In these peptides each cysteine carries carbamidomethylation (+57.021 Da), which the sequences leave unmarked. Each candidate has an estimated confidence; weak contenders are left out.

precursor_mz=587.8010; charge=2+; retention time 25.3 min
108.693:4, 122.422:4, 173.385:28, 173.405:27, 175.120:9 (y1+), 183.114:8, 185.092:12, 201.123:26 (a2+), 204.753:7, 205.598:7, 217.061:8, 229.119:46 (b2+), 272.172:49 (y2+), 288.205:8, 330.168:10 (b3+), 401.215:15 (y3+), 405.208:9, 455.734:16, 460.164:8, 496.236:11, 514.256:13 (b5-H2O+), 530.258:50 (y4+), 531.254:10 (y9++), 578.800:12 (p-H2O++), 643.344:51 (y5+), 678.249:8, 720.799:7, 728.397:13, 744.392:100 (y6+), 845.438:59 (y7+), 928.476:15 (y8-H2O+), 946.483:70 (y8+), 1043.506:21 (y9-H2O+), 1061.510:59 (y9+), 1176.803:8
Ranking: {"IDTTTIEEPR": 0.99}
PTMs: none
Formula: C49H83N13O20
Monoisotopic mass: 1173.5877 Da
Mass error: -0.2 ppm
Cleavages seen: 9 of 9
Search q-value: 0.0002
Protein's organism: Ferrimicrobium acidiphilum
Observed mass: 1173.587 Da

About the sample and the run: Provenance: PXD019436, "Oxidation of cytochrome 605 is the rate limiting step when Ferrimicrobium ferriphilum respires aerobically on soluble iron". The sample is from Ferrimicrobium acidiphilum DSM 19497. Conditions of this sample: run type: fraction series; strain: DSM 19497; material: cells; fraction: basic reverse phase fraction 03. Enzyme: trypsin. Which instrument and fragmentation? Orbitrap Fusion and HCD.